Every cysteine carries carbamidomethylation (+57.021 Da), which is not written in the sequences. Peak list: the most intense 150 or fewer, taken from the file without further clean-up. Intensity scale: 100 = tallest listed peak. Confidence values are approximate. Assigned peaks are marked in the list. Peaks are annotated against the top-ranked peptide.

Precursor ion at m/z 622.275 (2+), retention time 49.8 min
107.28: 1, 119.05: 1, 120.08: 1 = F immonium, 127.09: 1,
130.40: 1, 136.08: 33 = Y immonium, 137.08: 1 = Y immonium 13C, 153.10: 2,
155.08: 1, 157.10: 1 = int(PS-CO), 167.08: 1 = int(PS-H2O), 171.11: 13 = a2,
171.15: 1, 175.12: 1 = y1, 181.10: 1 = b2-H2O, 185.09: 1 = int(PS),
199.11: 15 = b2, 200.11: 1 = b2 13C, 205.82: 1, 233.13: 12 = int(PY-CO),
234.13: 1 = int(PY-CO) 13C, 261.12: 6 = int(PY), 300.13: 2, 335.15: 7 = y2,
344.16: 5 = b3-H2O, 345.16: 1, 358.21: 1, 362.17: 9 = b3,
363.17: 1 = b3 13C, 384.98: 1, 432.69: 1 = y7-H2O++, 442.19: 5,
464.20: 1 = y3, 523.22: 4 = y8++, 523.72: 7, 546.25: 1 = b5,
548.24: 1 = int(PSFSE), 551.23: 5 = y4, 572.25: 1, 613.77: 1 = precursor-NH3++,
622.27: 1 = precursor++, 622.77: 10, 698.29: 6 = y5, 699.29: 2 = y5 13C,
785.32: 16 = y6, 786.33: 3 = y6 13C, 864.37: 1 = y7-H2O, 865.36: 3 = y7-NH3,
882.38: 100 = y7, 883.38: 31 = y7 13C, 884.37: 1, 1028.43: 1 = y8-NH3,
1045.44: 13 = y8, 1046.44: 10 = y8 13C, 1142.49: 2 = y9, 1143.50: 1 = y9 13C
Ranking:
- TPYPSFSECR (99%)
Molecular formula: C54H78N14O18S; Theoretical neutral mass: 1242.5339 Da; Share of listed intensity explained: 91%; Bonds covered: 9 of 9; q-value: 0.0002; Organism: Drosophila melanogaster; Order not fixed by the main ion series: none

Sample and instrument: Origin (species): Drosophila melanogaster. Sample details: strain: w1118; material: sperm from seminal vesicles; time: 7 days old; medium: cornmeal medium. The proteins underwent trypsin digestion. Data acquired on Q Exactive.